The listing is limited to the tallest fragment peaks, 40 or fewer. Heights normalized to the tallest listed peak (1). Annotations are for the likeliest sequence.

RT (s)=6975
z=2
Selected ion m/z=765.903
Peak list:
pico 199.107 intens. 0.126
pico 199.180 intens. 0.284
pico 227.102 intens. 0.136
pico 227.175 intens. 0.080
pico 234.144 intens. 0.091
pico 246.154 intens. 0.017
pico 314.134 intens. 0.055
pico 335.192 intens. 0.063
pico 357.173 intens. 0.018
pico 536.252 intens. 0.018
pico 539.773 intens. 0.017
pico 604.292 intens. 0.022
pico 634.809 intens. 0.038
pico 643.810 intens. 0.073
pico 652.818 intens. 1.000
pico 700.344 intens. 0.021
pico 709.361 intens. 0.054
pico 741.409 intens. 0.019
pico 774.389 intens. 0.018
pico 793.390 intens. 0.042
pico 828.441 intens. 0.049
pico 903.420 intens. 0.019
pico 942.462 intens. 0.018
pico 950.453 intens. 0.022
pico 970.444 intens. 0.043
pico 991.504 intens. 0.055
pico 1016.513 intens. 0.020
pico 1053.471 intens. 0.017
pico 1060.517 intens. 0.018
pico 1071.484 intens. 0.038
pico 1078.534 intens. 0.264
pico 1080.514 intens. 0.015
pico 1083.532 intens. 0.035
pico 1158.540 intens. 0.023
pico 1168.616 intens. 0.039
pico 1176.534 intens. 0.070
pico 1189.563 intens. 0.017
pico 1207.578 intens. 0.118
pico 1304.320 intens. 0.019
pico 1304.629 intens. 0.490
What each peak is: none
Top hit: unassigned
Measured neutral mass: 1529.791 Da

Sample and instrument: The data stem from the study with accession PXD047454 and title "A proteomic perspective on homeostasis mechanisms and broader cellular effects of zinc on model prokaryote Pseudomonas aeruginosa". Source species: Pseudomonas aeruginosa PAO1. Sample details: material: cells; medium: M9 minimal medium; time: 16 h (mid-log phase). Proteolysis was carried out with trypsin. Instrument for these spectra: Q Exactive.